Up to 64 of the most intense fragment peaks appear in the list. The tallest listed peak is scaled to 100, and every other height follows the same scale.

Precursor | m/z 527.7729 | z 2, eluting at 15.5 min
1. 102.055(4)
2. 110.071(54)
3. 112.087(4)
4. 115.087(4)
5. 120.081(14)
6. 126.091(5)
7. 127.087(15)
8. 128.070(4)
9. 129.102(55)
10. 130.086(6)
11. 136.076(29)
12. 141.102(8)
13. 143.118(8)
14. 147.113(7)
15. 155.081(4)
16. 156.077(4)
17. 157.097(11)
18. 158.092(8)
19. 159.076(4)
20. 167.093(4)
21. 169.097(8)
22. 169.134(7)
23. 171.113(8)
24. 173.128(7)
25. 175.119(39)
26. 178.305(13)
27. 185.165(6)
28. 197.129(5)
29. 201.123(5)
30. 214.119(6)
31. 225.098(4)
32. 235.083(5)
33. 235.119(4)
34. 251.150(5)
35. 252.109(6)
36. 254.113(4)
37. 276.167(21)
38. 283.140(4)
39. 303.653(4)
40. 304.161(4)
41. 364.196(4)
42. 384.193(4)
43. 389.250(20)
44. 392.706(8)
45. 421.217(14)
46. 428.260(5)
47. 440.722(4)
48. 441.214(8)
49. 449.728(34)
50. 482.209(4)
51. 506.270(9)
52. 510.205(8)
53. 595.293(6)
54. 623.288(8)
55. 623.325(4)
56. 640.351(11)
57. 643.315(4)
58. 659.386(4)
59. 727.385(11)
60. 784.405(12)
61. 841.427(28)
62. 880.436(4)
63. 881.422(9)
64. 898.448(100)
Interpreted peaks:
  110.071 imm H
  112.087 imm R-NH3
  129.102 a1
  157.097 b1
  158.092 y1-NH3
  175.119 y1
  214.119 b2
  251.150 internal-HI
  252.109 internal-NH
  276.167 y2
  364.196 y6(2+)
  384.193 y7-NH3(2+)
  389.250 y3
  392.706 y7(2+)
  421.217 y8(2+)
  440.722 b9(2+)
  441.214 y9-NH3(2+)
  449.728 y9(2+)
  623.325 y5-NH3
  640.351 y5
  727.385 y6
  784.405 y7
  841.427 y8
  881.422 y9-NH3
  898.448 y9
Interpretation: (carb)-LGGGSNHITR (prob. 0.90)
Modified residues: carbamylation on the N-terminus; Formula: C42H71N17O15; Precursor error: -0.3 ppm; Intensity explained: 65%; Bond coverage: 8 of 9; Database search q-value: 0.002

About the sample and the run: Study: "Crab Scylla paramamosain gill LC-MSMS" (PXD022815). In terms of species, the sample is from Scylla paramamosain. Digested with trypsin. Acquisition details: instrument Orbitrap Fusion Lumos, fragmentation HCD.